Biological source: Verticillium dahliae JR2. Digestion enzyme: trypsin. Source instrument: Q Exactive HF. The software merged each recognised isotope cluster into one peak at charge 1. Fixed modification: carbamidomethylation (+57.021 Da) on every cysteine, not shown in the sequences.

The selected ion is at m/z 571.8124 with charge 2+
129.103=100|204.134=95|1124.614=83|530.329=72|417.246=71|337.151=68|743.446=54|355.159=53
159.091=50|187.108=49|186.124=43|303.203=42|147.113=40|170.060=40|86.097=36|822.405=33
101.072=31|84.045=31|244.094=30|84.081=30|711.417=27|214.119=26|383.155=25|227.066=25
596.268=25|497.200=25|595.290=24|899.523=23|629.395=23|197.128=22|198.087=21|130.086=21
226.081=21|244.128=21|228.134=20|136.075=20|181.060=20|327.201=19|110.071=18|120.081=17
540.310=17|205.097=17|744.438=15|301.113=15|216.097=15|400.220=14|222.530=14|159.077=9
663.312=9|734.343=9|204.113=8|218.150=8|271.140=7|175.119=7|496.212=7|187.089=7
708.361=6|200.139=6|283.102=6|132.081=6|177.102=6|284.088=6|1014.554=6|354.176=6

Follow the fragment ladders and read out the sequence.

With m/z 571.8124 and charge 2+, the precursor has a neutral mass of 1141.610 Da.

The y-ion series, read from the C-terminus, with a start of 19.018 (water plus a proton):
y1 147.113: +128.095 = K
y2 204.134: +57.021 = G
y3 303.203: +99.069 = V
y4 417.246: +114.043 = N
y5 530.329: +113.083 = L/I
y6 629.395: +99.066 = V
y7 743.446: +114.051 = N
y9 899.523: +156.077 = a gap (could be G + V, in either order)
y10 1014.554: +115.031 = D
Remaining mass between the last y ion and MH+: 128.06 = Q

Starting from a proton (1.007), the b series reads from the N-terminus:
b2 244.094: +243.087 = a gap (could be D + Q, or E + N, or G + W, in either order)
b3 301.113: +57.019 = G

Joining the ladders at b 301.113 and y 743.446: 99.07 = V

So the match is QDGVNVINVGK, and its mass works out to 1141.609 Da. The masses do not tell L from I, so that choice is not read from the ladders.

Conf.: 0.99
Peak identities: y1-H2O at 129.10, y2 at 204.13, y5 at 530.33, y4 at 417.25, y7 at 743.45, y2-NH3 at 187.11, y2-H2O at 186.12, y3 at 303.20, y1 at 147.11, immonium L/I at 86.10, b8-H2O at 822.41, a1 at 101.07, immonium Q-NH3 at 84.05, b2 at 244.09, immonium K-NH3 at 84.08, internal-VN at 214.12, b4-NH3 at 383.16, b2-NH3 at 227.07, b6-NH3 at 596.27, b5-NH3 at 497.20, b6-H2O at 595.29, y9 at 899.52, y6 at 629.40, y1-NH3 at 130.09, b2-H2O at 226.08, internal-IN at 228.13, internal-NVI at 327.20, b3 at 301.11, a2 at 216.10, y4-NH3 at 400.22, internal-GVN at 271.14, b5-H2O at 496.21, b7-H2O at 708.36, internal-IN-CO at 200.14, b3-H2O at 283.10, b3-NH3 at 284.09, y10 at 1014.55